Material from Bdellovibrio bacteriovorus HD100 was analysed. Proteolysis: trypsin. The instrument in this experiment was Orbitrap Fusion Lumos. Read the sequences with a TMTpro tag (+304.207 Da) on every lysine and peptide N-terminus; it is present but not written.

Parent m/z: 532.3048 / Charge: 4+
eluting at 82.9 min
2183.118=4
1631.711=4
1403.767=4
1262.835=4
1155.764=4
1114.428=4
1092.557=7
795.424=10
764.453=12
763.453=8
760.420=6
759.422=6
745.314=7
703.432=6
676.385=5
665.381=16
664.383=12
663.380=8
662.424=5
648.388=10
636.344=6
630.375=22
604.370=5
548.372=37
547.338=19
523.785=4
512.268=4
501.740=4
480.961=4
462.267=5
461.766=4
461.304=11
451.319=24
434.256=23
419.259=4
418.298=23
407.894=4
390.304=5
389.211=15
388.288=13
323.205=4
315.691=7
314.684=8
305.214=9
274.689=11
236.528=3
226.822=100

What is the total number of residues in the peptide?
Peptide length = 13 residues.

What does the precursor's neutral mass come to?
Subtract 1.00728 from the m/z and multiply the result by 4: 2125.190 Da.

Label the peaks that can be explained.
ion	m/z
y_1 +K	451.319
y_2 +P	548.372
y_2++	274.689
b_1 +E	434.256
b_2 +I	547.338
b_3 +T	648.388
b_4 +M(ox)	795.424
b_3-H2O	630.375
b_7-H2O	1092.557
intact tag	305.214

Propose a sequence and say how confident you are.
1. EITM(ox)LDSLLQNPK (confidence 99%)

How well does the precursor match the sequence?
The m/z should be 532.3060 in theory, so the error is -2.3 ppm.